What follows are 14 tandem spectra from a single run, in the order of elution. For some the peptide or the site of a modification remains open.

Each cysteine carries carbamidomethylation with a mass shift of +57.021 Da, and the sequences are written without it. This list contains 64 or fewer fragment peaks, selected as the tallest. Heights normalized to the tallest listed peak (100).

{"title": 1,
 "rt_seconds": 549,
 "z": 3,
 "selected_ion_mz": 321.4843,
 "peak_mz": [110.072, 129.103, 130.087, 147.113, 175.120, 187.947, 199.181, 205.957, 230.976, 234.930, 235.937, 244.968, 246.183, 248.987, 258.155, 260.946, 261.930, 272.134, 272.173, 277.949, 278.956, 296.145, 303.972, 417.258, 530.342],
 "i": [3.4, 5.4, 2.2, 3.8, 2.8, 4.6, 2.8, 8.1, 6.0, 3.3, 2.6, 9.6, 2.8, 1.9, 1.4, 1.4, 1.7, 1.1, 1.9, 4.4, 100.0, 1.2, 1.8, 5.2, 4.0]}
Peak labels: {"175.120": "y(1)", "272.173": "y(2)", "258.155": "y(4)++"}
Leading candidate: CTDADKPR
Confidence in the match: highly likely
Bond coverage: 3 of 7

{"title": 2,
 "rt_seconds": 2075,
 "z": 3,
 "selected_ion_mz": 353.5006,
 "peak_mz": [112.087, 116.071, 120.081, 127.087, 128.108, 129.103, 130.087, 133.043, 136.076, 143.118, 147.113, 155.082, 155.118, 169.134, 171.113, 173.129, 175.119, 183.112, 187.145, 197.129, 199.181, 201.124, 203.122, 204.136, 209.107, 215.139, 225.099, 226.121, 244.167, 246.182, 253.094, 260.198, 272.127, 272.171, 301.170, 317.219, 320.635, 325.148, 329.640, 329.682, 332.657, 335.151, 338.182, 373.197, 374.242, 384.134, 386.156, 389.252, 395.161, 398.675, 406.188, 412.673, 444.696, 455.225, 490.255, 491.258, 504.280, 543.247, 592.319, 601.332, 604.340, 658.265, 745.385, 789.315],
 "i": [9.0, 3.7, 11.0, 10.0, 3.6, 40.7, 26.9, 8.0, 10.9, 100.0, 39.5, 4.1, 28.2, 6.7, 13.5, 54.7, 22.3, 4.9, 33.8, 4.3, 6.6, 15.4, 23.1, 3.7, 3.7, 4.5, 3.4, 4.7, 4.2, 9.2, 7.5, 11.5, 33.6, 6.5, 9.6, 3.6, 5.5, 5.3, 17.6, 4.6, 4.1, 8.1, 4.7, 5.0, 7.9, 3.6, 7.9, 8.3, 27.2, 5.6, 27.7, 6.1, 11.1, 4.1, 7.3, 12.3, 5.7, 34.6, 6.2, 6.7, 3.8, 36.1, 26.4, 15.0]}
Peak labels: {"175.119": "y(1)", "335.151": "y(2)", "406.188": "y(3)", "543.247": "y(4)", "272.127": "y(4)++", "329.640": "y(5)++", "789.315": "y(6)", "395.161": "y(6)++", "444.696": "y(7)++", "171.113": "b(2)", "320.635": "y(5)-H2O++", "386.156": "y(6)-H2O++", "143.118": "a(2)", "384.134": "internal-MDH", "112.087": "imm R-NH3", "133.043": "imm C(cam)"}
Leading candidate: GLVMDHACR
Confidence in the match: almost certain
Bond coverage: 7 of 8 | Protein: Aminopeptidase N-11 (101737010, I3VR82)

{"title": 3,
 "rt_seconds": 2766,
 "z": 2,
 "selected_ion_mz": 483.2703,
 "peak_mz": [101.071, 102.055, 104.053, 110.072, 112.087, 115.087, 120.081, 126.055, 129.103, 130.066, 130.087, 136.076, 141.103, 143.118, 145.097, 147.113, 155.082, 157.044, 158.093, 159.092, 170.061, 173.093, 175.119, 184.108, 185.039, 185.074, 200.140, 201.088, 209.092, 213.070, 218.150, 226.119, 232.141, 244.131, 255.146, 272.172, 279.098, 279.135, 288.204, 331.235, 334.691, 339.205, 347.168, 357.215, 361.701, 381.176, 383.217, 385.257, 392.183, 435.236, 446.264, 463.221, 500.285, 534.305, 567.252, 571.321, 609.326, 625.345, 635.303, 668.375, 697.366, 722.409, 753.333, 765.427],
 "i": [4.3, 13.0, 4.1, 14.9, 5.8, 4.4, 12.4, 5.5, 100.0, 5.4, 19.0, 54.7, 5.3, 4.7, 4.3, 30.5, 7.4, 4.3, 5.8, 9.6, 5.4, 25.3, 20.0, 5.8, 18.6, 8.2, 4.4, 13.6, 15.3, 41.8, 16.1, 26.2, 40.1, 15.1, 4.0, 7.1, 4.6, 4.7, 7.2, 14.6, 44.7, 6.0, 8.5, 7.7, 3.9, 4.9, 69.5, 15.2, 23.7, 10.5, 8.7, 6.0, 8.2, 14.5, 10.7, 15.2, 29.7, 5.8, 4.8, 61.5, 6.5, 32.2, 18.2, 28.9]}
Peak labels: {"147.113": "y(1)", "218.150": "y(2)", "331.235": "y(3)", "446.264": "y(4)", "609.326": "y(5)", "722.409": "y(6)", "244.131": "b(2)", "357.215": "b(3)", "635.303": "b(5)", "129.103": "y(1)-H2O", "130.087": "y(1)-NH3", "200.140": "y(2)-H2O", "226.119": "b(2)-H2O", "339.205": "b(3)-H2O", "392.183": "internal-IYD", "463.221": "internal-YDLA", "136.076": "imm Y"}
Leading candidate: DKIYDLAK
Confidence in the match: almost certain
Bond coverage: 6 of 7 | Protein: DUF1907 domain-containing protein (101745847, A0A8R2QUA0)

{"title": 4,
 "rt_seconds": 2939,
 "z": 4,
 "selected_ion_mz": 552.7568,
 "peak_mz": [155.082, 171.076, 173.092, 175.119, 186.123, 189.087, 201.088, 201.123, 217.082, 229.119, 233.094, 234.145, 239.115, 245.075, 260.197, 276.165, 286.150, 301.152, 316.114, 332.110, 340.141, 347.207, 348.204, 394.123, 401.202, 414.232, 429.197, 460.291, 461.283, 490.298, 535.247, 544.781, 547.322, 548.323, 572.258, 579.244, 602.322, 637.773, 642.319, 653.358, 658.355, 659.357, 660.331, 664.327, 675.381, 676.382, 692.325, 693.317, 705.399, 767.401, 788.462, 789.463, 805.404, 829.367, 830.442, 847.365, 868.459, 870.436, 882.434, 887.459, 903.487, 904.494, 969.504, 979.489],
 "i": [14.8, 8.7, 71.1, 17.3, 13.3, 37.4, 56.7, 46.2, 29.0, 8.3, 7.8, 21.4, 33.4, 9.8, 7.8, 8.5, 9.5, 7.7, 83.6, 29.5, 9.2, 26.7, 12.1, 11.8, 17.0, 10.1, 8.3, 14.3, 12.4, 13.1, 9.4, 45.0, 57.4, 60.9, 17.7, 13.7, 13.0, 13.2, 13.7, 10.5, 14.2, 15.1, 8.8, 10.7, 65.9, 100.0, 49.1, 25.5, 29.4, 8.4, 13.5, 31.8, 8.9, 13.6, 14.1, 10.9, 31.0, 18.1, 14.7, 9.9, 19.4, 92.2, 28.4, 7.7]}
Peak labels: {"490.298": "y(4)", "653.358": "y(5)", "767.401": "y(6)", "882.434": "y(7)", "572.258": "y(9)++", "637.773": "y(10)++", "414.232": "b(4)", "692.325": "b(6)", "805.404": "b(7)", "664.327": "a(6)"}
Leading candidate: IGKDYDIEMNM[Oxidation]DNYTNKK
Confidence in the match: highly likely
Other possibilities: IGKDYDIEM[Oxidation]NMDNYTNKK, less likely
These differ only in where the modification sits.
Bond coverage: 9 of 17
Probably mixed in: AEDIQSIATR (2+), giving y(1) 175.119, b(2) 201.088, y(2) 276.165, b(3) 316.114, b(4) 429.197, y(7) 788.462, y(8) 903.487

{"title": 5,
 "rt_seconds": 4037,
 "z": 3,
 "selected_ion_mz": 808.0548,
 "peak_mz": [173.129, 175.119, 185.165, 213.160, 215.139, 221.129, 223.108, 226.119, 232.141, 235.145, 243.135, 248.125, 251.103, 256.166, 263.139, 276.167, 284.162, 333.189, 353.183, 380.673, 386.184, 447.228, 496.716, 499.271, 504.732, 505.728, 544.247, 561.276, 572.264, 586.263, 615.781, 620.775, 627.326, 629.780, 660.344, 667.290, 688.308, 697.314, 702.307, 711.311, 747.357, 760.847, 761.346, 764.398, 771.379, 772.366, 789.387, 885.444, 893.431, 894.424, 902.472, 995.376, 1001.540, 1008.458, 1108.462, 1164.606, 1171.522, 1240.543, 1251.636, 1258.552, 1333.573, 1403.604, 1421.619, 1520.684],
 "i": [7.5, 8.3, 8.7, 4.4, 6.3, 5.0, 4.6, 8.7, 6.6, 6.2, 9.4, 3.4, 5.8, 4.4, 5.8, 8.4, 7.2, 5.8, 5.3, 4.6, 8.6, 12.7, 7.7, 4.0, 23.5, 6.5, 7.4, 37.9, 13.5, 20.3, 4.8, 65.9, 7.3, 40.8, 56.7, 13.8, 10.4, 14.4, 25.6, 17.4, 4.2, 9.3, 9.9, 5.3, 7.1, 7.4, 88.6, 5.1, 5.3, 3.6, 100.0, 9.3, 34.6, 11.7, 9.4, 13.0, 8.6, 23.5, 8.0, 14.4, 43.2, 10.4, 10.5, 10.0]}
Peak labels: {"175.119": "y(1)", "232.141": "y(2)", "333.189": "y(3)", "447.228": "y(4)", "561.276": "y(5)", "660.344": "y(6)", "789.387": "y(7)", "902.472": "y(8)", "1001.540": "y(9)", "1164.606": "y(10)", "1251.636": "y(11)", "386.184": "b(3)", "499.271": "b(4)", "627.326": "b(5)", "893.431": "b(7)", "1008.458": "b(8)", "504.732": "b(8)++", "1171.522": "b(9)", "586.263": "b(9)++", "1258.552": "b(10)", "629.780": "b(10)++", "1421.619": "b(11)", "711.311": "b(11)++", "1520.684": "b(12)", "760.847": "b(12)++", "544.247": "y(5)-NH3", "771.379": "y(7)-H2O", "772.366": "y(7)-NH3", "885.444": "y(8)-NH3", "747.357": "b(6)-NH3", "1240.543": "b(10)-H2O", "620.775": "b(10)-H2O++", "1403.604": "b(11)-H2O", "702.307": "b(11)-H2O++", "221.129": "a(2)", "185.165": "internal-VI-CO", "213.160": "internal-VI", "215.139": "internal-IE-CO", "223.108": "internal-YS-CO", "235.145": "internal-YV-CO", "243.135": "internal-IE", "251.103": "internal-YS", "263.139": "internal-YV", "761.346": "b(12)++ iso1"}
Leading candidate: FTHLQHEDYSYVIEVNNTGR
Confidence in the match: almost certain
Bond coverage: 16 of 19 | Protein: tyrosinase (A0A8R2R5Q3)

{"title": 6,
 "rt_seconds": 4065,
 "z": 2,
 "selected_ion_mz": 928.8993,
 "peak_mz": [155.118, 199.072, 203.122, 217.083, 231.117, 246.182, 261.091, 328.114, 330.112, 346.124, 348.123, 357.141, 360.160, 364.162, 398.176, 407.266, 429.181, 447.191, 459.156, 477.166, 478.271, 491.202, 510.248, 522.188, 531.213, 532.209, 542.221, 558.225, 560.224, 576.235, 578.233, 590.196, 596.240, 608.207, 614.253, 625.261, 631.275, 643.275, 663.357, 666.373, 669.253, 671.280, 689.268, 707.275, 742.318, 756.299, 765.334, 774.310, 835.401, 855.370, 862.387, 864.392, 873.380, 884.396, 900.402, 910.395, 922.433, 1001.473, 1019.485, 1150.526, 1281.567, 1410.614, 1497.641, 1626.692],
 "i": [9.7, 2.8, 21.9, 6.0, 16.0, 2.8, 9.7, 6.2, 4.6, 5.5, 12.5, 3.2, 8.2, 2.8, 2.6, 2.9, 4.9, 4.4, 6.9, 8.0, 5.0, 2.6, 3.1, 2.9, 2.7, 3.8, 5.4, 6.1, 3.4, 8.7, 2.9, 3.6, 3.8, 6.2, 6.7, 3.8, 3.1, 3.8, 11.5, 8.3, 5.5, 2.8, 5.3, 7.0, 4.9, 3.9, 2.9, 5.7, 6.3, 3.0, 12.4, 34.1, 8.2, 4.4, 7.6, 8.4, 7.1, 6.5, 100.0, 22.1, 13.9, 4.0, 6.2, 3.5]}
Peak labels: {"246.182": "y(2)", "478.271": "y(4)", "663.357": "y(6)", "835.401": "y(8)", "922.433": "y(9)", "1019.485": "y(10)", "510.248": "y(10)++", "1150.526": "y(11)", "1281.567": "y(12)", "1410.614": "y(13)", "1497.641": "y(14)", "1626.692": "y(15)", "231.117": "b(2)", "360.160": "b(3)", "447.191": "b(4)", "576.235": "b(5)", "707.275": "b(6)", "1001.473": "y(10)-H2O", "429.181": "b(4)-H2O", "558.225": "b(5)-H2O", "689.268": "b(6)-H2O", "203.122": "a(2)", "199.072": "internal-ES-H2O", "217.083": "internal-ES", "261.091": "internal-ME", "328.114": "internal-ESE-H2O", "330.112": "internal-MES-H2O", "346.124": "internal-ESE", "348.123": "internal-MES", "357.141": "internal-PSGD", "477.166": "internal-MESE", "542.221": "internal-PSGDGQ"}
Leading candidate: VMESEMMPSGDGQTMVK
Confidence in the match: almost certain
Bond coverage: 11 of 16

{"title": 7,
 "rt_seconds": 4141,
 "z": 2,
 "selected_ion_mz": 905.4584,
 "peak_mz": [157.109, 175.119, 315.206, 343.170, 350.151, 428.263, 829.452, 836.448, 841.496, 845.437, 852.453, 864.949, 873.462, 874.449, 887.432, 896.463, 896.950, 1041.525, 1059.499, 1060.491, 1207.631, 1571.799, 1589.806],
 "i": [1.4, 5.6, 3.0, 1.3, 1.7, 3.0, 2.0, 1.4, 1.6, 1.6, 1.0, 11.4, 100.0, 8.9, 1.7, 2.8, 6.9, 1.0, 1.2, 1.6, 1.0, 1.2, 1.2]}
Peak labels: {"175.119": "y(1)", "1207.631": "y(10)", "343.170": "b(3)", "157.109": "y(1)-H2O", "1589.806": "y(14)-CH4SO", "1571.799": "b(14)-CH4SO", "873.462": "prec-CH4SO++", "896.463": "prec-H2O++", "896.950": "prec-NH3++"}
Leading candidate: RGEIM[Oxidation]MYANQQLLAR
Confidence in the match: about even
Other possibilities: RGEIMM[Oxidation]YANQQLLAR, less likely
These differ only in where the modification sits.

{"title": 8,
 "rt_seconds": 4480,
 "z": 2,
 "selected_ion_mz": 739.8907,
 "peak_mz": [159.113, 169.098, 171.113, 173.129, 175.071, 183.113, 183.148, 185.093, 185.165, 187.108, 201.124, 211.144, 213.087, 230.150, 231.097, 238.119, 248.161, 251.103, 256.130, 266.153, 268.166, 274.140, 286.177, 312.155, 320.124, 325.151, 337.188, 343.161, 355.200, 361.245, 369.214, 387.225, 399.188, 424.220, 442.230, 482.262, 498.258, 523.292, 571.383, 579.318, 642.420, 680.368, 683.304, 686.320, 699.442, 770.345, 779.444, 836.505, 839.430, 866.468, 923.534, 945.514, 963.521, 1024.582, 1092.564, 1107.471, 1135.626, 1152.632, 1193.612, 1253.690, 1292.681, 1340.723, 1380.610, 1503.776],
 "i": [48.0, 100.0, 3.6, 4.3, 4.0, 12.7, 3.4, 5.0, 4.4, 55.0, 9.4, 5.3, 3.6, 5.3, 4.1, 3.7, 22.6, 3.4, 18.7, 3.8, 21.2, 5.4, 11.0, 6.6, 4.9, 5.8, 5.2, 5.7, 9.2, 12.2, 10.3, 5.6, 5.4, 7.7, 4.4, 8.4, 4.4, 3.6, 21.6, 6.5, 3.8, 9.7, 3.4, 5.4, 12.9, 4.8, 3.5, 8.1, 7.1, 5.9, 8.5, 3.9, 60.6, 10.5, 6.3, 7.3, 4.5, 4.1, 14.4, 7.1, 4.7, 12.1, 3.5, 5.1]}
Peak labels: {"361.245": "y(3)", "579.318": "y(5)", "680.368": "y(6)", "866.468": "y(8)", "963.521": "y(9)", "482.262": "y(9)++", "1092.564": "y(10)", "1193.612": "y(11)", "1292.681": "y(12)", "187.108": "b(2)", "286.177": "b(3)", "387.225": "b(4)", "945.514": "y(9)-H2O", "169.098": "b(2)-H2O", "268.166": "b(3)-H2O", "369.214": "b(4)-H2O", "498.258": "b(5)-H2O", "159.113": "a(2)", "173.129": "internal-VT-CO", "183.113": "internal-VT-H2O", "185.093": "internal-PS", "201.124": "internal-VT", "213.087": "internal-TE-H2O", "231.097": "internal-TE"}
Leading candidate: SVVTEPSVTSMTIK
Confidence in the match: highly likely
Other possibilities: SVVTEPSVTSMITK, less likely
These differ by one swap of neighbours.
Bond coverage: 8 of 13

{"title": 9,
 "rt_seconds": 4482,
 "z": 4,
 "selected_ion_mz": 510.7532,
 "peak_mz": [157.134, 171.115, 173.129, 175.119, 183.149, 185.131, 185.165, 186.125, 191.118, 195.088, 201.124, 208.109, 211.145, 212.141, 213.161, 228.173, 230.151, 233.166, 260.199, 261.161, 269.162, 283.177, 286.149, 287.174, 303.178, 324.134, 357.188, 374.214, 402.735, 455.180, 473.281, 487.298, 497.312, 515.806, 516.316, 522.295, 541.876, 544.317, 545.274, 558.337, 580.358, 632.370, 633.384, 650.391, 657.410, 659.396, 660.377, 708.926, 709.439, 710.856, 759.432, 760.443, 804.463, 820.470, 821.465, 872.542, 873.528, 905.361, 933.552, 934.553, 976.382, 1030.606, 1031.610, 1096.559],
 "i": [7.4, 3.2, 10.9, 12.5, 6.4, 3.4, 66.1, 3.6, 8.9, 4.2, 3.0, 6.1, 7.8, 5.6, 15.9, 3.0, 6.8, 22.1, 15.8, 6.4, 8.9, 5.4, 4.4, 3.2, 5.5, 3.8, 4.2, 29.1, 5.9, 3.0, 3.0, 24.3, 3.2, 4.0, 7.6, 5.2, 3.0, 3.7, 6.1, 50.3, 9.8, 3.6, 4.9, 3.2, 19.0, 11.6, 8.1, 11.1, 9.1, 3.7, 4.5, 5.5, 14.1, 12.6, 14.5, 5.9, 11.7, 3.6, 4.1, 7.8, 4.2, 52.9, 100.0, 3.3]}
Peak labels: {"260.199": "y(2)", "522.295": "y(4)", "650.391": "y(5)", "804.463": "y(7)", "402.735": "y(7)++", "1096.559": "y(9)", "261.161": "b(2)", "632.370": "y(5)-H2O", "233.166": "a(2)"}
Leading candidate: LFAGTMGHEYEPGKFDLK
Confidence in the match: highly likely
Bond coverage: 6 of 17 | Protein: Regucalcin (101745537, A0A8R2AL58)
Probably mixed in: IVGTKPLYVALAQR (3+), giving y(1) 175.119, b(2) 213.161, y(2) 303.178, y(3) 374.214, y(4) 487.298, y(5) 558.337, y(6) 657.410, y(7) 820.470, y(8) 933.552, y(9) 1030.606

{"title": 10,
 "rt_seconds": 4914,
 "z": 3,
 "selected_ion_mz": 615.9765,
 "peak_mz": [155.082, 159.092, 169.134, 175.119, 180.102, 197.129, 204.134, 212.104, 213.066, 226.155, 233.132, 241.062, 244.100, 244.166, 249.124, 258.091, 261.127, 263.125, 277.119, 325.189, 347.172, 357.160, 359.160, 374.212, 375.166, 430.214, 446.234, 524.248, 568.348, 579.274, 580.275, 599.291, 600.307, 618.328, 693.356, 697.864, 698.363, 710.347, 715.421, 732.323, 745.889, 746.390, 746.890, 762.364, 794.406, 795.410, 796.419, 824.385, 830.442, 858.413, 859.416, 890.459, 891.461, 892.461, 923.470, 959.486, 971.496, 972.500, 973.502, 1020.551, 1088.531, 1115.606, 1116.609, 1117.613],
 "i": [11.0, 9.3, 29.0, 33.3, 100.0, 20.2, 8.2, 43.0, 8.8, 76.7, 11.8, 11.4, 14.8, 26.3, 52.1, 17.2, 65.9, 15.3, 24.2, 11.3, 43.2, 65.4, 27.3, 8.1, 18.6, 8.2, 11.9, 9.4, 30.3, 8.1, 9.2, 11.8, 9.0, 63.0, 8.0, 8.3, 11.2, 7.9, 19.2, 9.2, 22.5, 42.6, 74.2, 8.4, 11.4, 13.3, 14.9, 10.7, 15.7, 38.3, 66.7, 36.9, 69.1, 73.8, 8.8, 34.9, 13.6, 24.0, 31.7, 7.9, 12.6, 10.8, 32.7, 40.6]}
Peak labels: {"175.119": "y(1)", "579.274": "y(4)", "890.459": "y(7)", "1115.606": "y(9)", "258.091": "b(2)", "357.160": "b(3)", "923.470": "prec++", "159.092": "imm W"}
Leading candidate: CPVPGGYPKPTISWMR
Confidence in the match: highly likely
Bond coverage: 6 of 15

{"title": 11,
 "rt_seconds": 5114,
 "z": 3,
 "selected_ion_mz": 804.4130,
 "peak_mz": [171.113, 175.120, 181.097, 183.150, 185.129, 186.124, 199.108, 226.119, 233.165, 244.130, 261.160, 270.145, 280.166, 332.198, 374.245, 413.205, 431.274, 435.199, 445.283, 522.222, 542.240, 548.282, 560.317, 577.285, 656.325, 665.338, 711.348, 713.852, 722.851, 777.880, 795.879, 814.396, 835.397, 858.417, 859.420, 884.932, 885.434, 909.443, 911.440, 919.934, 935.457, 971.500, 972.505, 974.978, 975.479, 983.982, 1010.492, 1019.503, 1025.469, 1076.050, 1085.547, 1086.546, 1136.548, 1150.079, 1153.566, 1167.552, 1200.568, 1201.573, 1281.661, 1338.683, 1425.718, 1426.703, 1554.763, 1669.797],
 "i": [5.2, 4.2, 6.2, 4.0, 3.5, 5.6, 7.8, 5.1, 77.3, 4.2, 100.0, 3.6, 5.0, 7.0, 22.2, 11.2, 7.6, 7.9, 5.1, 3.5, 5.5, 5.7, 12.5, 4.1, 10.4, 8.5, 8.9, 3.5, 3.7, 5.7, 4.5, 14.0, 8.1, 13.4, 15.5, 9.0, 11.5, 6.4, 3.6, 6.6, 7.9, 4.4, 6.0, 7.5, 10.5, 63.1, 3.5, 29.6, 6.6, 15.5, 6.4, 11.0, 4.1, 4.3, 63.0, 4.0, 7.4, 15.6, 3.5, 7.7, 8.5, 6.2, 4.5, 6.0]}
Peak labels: {"431.274": "y(3)", "560.317": "y(4)", "909.443": "y(7)", "1153.566": "y(9)", "577.285": "y(9)++", "1281.661": "y(10)", "1338.683": "y(11)", "1425.718": "y(12)", "1554.763": "y(13)", "777.880": "y(13)++", "1669.797": "y(14)", "835.397": "y(14)++", "884.932": "y(15)++", "935.457": "y(16)++", "983.982": "y(17)++", "1019.503": "y(18)++", "1076.050": "y(19)++", "261.160": "b(2)", "374.245": "b(3)", "445.283": "b(4)", "1136.548": "y(9)-NH3", "974.978": "y(17)-H2O++", "975.479": "y(17)-NH3++", "1010.492": "y(18)-H2O++", "233.165": "a(2)", "171.113": "internal-PT-CO", "181.097": "internal-PT-H2O", "185.129": "internal-IA", "186.124": "internal-GK", "199.108": "internal-PT", "270.145": "internal-APT", "332.198": "internal-FIA", "413.205": "internal-PTVD", "885.434": "y(15)++ iso1"}
Leading candidate: IFIAPTVDESGKPFSFDEQRK
Confidence in the match: almost certain
Bond coverage: 14 of 20

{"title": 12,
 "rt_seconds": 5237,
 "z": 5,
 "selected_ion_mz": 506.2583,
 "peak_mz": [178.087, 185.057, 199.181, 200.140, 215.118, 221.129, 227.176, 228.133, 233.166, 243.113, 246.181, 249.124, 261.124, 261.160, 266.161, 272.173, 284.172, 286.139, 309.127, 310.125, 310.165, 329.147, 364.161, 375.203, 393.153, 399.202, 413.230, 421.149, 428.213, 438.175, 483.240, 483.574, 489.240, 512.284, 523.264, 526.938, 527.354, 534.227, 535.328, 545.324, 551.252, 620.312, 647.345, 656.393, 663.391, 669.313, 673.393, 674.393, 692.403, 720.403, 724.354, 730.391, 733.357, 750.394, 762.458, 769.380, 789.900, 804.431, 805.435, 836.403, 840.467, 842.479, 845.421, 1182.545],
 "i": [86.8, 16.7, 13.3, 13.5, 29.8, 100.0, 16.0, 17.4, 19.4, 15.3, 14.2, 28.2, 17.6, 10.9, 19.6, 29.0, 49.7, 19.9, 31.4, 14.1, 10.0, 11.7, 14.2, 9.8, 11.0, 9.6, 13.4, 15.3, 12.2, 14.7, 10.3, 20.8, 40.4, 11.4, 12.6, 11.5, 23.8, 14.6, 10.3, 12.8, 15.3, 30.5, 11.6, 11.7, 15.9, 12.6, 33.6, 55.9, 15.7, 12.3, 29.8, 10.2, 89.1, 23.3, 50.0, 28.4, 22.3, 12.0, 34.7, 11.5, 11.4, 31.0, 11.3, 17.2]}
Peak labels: {"284.172": "y(2)", "399.202": "y(3)", "512.284": "y(4)", "730.391": "y(6)", "845.421": "y(7)", "620.312": "y(10)++", "733.357": "y(12)++", "489.240": "y(12)+++", "789.900": "y(13)++", "526.938": "y(13)+++", "438.175": "b(4)", "551.252": "b(5)", "836.403": "b(8)", "266.161": "y(2)-H2O", "724.354": "y(12)-H2O++", "421.149": "b(4)-NH3", "534.227": "b(5)-NH3", "523.264": "b(10)-NH3++", "769.380": "b(14)-NH3++", "286.139": "internal-LDG", "364.161": "internal-PEH"}
Leading candidate: DNAHLLDGLLPEHEKDAFLDHK
Confidence in the match: almost certain
Bond coverage: 11 of 21 | Protein: CRAL-TRIO domain-containing protein (A0A8R1WMT8)

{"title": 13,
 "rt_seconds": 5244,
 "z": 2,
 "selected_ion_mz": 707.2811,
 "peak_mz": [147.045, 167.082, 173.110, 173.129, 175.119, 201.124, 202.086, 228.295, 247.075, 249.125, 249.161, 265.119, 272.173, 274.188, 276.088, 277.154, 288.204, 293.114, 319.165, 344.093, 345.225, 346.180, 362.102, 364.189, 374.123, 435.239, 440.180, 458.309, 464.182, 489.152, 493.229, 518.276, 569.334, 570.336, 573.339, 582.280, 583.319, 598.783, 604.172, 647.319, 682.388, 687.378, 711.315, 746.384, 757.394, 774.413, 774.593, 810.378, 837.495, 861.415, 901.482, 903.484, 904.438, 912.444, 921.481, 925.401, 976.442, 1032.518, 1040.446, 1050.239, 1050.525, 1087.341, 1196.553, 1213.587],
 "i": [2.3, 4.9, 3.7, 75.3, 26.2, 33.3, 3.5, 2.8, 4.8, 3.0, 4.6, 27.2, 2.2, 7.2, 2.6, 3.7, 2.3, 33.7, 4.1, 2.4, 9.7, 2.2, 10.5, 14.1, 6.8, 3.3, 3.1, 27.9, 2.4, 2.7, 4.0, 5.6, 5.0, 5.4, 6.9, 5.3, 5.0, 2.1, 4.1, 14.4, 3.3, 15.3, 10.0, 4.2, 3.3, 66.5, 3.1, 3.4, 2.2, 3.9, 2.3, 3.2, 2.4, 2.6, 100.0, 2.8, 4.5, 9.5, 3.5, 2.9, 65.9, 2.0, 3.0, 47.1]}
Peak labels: {"175.119": "y(1)", "288.204": "y(2)", "435.239": "y(3)", "582.280": "y(4)", "711.315": "y(5)", "810.378": "y(6)", "925.401": "y(7)", "1040.446": "y(8)", "374.123": "b(3)", "489.152": "b(4)", "604.172": "b(5)", "518.276": "y(4)-CH4SO", "647.319": "y(5)-CH4SO", "746.384": "y(6)-CH4SO", "861.415": "y(7)-CH4SO", "976.442": "y(8)-CH4SO"}
Leading candidate: [Gln->pyro-Glu]-QMMDDVEM[Oxidation]M[Oxidation]IR
Confidence in the match: highly likely
Bond coverage: 8 of 10
Probably mixed in: SLYEFSNDLAVR (2+), giving b(2) 201.124, y(2) 274.188, y(3) 345.225, b(3) 364.189, y(4) 458.309, b(4) 493.229, y(5) 573.339, y(6) 687.378, y(7) 774.413, y(8) 921.481, y(9) 1050.525, y(10) 1213.587

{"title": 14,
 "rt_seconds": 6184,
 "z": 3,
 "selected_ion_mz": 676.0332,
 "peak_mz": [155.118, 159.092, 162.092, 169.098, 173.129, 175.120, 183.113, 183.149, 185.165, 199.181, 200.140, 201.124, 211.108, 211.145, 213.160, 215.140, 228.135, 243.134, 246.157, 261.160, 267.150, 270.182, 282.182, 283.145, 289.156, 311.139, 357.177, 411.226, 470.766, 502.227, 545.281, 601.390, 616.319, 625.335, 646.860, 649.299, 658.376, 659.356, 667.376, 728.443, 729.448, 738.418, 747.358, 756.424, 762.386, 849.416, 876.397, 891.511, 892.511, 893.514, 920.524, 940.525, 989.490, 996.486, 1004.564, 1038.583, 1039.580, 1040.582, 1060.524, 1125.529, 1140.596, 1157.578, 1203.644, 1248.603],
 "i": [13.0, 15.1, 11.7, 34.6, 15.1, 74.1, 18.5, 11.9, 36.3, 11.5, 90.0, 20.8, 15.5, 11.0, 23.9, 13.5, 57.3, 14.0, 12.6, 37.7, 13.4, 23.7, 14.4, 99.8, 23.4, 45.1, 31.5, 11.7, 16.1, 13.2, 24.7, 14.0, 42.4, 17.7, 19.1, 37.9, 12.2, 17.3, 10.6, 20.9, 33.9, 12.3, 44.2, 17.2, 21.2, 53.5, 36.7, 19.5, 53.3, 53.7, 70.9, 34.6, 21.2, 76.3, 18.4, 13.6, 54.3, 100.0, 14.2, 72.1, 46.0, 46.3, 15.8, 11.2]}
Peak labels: {"175.120": "y(1)", "545.281": "y(4)", "616.319": "y(5)", "747.358": "y(6)", "876.397": "y(7)", "989.490": "y(8)", "1060.524": "y(9)", "1157.578": "y(10)", "201.124": "b(2)", "756.424": "b(7)", "183.113": "b(2)-H2O", "625.335": "b(6)-H2O", "738.418": "b(7)-H2O", "173.129": "a(2)", "282.182": "internal-IPA", "411.226": "internal-PALE"}
Leading candidate: ISNVQTIIPALEMANQQR
Confidence in the match: almost certain
Bond coverage: 10 of 17 | Protein: Heat shock protein 60 (101741707, A0A8R2AFV9)

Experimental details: Source organism: Bombyx mori. Experimental condition: material: whole animal; time: pupa, day 3 post-pupation; stage: pupa. Cleavage enzyme: trypsin. The fragmentation method was HCD, and the measurements were made on Orbitrap Exploris 480.